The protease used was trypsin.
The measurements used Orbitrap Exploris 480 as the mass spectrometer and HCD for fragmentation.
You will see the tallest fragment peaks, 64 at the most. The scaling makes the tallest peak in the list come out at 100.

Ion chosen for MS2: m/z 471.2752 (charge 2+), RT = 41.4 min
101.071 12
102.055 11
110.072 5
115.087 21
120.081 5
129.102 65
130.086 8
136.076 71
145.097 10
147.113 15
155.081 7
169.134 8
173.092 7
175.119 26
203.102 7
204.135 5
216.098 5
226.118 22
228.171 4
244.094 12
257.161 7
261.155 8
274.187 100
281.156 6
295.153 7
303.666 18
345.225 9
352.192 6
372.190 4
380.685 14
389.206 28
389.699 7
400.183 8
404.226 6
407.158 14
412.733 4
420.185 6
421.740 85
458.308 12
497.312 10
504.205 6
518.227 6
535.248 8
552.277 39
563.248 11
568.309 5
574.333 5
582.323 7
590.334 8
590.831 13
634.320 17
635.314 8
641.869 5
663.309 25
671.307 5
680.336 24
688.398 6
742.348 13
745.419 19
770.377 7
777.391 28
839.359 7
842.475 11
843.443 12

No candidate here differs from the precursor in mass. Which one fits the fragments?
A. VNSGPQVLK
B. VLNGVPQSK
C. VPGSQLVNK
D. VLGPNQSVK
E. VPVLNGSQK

The answer is C, VPGSQLVNK. Matched b and y ions per candidate: 3 for A, 3 for B, 7 for C, 3 for D and 4 for E.

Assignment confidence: confident, 99%
Peaks accounted for: 147.113 (y1) | 261.155 (y2) | 688.398 (y6) | 745.419 (y7) | 842.475 (y8) | 421.740 (y8²⁺) | 582.323 (b6) | 129.102 (y1-H2O) | 130.086 (y1-NH3) | 412.733 (y8-H2O²⁺) | 169.134 (a2) | 101.071 (imm. Q)
Looks chimeric with: VKNEYPQYDVR (3+, m/z 470.91): 175.119 (y1) | 228.171 (b2) | 274.187 (y2) | 552.277 (y4) | 634.320 (b5) | 680.336 (y5) | 777.391 (y6)